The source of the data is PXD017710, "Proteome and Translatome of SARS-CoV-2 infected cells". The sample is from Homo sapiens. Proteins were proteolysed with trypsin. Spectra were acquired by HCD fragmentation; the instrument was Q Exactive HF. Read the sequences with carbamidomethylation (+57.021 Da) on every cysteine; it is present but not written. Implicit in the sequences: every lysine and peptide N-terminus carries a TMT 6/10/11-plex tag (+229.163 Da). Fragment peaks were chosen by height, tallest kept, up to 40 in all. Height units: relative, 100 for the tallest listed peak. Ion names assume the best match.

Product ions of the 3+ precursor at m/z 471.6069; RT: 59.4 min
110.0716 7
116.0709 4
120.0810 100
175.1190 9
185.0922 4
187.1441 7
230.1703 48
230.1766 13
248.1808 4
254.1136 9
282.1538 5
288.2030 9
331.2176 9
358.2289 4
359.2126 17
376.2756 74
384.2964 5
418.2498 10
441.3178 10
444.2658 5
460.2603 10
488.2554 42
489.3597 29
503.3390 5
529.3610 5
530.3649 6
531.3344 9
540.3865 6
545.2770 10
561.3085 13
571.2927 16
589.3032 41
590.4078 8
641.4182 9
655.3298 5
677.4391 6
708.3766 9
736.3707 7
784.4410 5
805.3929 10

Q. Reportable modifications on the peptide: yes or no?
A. None.

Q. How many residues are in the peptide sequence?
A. The peptide has 8 residues.

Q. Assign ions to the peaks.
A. 376.2756 y1 | 489.3597 y2 | 590.4078 y3 | 677.4391 y4 | 359.2126 b1 | 488.2554 b2 | 589.3032 b3 | 736.3707 b4 | 571.2927 b3-H2O | 805.3929 b5-H2O | 331.2176 a1 | 460.2603 a2 | 561.3085 a3 | 708.3766 a4 | 120.0810 imm(F) | 230.1703 tag ion

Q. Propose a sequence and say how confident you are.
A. EETFSTLK
Probability: 0.99

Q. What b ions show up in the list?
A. b1, b2, b3 and b4.